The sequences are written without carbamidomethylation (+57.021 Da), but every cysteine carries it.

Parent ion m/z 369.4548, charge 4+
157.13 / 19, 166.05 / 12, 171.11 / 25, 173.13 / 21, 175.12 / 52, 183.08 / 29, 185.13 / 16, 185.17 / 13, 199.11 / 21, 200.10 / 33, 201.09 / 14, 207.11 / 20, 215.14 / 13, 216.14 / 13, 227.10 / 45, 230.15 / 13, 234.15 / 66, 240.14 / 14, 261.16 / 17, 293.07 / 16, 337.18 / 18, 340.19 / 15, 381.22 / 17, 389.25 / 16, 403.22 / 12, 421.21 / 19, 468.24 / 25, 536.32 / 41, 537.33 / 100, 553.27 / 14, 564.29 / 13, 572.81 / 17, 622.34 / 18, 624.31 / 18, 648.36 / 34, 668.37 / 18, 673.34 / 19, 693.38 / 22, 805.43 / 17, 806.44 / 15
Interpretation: TTKPEIHSLSFSK
Confidence in the match: 0.99
Chemical formula: C66H107N17O21
Precursor mass error: +5.0 ppm
Bonds covered: 6 of 12
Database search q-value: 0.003
Precursor neutral mass: 1473.790 Da
Order taken from the database: T1-K3, P4-I6, S8-L9, S12-K13
Peak identities:
216.14  y2-H2O
234.15  y2
340.19  int. PEI
381.22  y3
403.22  y7²⁺
468.24  y4
564.29  y10-NH3²⁺
572.81  y10²⁺
668.37  y6
805.43  y7

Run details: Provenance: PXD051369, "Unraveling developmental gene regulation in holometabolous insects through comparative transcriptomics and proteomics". Sample origin: Bombyx mori. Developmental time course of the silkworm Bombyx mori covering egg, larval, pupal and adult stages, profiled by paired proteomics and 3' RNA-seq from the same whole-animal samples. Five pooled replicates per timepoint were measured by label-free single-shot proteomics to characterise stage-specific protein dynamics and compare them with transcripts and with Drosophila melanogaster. Recorded for this sample: material: whole animal; time: egg, freshly laid (white); stage: egg. Protease used: trypsin. Note that the data were acquired on Orbitrap Exploris 480 with HCD fragmentation.